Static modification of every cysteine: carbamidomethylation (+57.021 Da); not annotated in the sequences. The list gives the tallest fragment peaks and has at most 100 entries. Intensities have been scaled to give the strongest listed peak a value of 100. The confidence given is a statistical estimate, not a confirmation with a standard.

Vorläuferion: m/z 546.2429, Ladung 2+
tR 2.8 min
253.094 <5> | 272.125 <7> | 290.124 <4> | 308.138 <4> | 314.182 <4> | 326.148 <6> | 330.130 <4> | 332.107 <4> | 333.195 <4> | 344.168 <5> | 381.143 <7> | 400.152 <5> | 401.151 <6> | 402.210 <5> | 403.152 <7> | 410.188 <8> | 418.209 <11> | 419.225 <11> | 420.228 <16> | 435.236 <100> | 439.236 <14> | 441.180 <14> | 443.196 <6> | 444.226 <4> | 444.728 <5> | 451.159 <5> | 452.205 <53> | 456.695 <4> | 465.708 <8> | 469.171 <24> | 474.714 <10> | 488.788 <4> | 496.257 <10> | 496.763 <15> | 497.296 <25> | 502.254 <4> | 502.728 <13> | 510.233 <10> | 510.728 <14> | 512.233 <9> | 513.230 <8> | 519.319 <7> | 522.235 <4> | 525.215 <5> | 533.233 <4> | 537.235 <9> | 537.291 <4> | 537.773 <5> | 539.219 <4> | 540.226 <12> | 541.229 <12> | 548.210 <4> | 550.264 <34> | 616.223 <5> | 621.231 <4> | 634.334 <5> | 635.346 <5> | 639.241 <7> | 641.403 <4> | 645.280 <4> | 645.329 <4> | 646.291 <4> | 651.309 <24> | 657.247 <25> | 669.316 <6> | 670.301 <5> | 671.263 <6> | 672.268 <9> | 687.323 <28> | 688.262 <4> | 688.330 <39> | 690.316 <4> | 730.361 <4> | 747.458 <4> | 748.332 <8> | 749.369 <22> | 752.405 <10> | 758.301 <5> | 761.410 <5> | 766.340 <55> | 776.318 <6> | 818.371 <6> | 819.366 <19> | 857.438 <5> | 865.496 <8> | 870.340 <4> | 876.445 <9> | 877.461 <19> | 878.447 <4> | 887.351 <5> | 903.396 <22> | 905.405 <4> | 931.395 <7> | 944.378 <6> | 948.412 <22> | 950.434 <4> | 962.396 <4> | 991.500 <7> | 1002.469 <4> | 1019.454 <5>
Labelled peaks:
435.236	y3 +PYR
550.264	y4 +D
651.309	y5 +T
766.340	y6 +D
903.396	y7 +H
452.205	y7++
502.728	y8++ +T
326.148	b3 +STH
441.180	b4 +D
657.247	b6 +TD
418.209	y3-NH3
533.233	y4-NH3
748.332	y6-H2O
443.196	y7-H2O++
308.138	b3-H2O
639.241	b6-H2O
537.235	precursor-H2O++
469.171	internal HDTD
Proposed peptide: STHDTDPYR (99%)
Monoisotopic mass: 1090.4680 Da
Intensity explained: 40%
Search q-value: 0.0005
Stretches of unproven order: P7-R9
Further peaks fit a co-eluting peptide: AAEMHMSQGK (2+), giving b3 272.125, y4 419.225, b5 540.226, b6 671.263, y6 687.323, b7 758.301, y7 818.371

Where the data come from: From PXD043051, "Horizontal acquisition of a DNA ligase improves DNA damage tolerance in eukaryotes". This one is from Adineta vaga. Sample details: material: whole animal soluble protein extract. Enzyme used for proteolysis: trypsin. These spectra were measured on timsTOF Pro.